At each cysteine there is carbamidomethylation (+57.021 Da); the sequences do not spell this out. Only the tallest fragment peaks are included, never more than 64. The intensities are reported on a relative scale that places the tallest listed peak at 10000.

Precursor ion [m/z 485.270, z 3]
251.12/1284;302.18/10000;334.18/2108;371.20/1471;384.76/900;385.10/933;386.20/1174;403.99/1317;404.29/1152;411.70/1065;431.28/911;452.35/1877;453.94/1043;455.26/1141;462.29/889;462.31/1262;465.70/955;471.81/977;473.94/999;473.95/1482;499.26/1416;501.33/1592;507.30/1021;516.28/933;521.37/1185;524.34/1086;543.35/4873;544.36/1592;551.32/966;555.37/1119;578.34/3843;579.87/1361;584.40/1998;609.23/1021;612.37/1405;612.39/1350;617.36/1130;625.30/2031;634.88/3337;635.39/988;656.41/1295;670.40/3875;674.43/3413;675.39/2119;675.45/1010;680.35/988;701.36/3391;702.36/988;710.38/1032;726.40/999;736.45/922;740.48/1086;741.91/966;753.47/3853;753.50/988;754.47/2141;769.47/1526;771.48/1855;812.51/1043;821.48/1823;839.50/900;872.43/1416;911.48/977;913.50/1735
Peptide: NAINKCPLLKPW (high, 99%)
Mods: only the fixed ones
Formula: C67H108N18O16S
Theoretical neutral mass: 1452.7911 Da
Bond coverage: 10 of 11
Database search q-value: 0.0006
Taxon: Homo sapiens
Observed mass: 1452.788 Da
Residues the ladder does not order: L9-K10
Identified fragments: y2 302.18, y8 2+ 521.37, b5-NH3 524.34, y4 543.35, y4 M+1 544.36, y9 2+ 578.34, b11 2+ 625.30, y10 2+ 634.88, y5 656.41, y11 2+ 670.40, b6 701.36, b6 M+1 702.36, y6 753.47, b8 911.48, y7 913.50

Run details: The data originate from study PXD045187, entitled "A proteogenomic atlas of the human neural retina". Species of origin: Homo sapiens. Recorded for this sample: material: neural retina; clinical group: healthy (no visual impairment). enzyme=chymotrypsin. Measurements were performed with timsTOF Pro 2 as the instrument. MS2 resolution: low (0.5 m/z tolerance).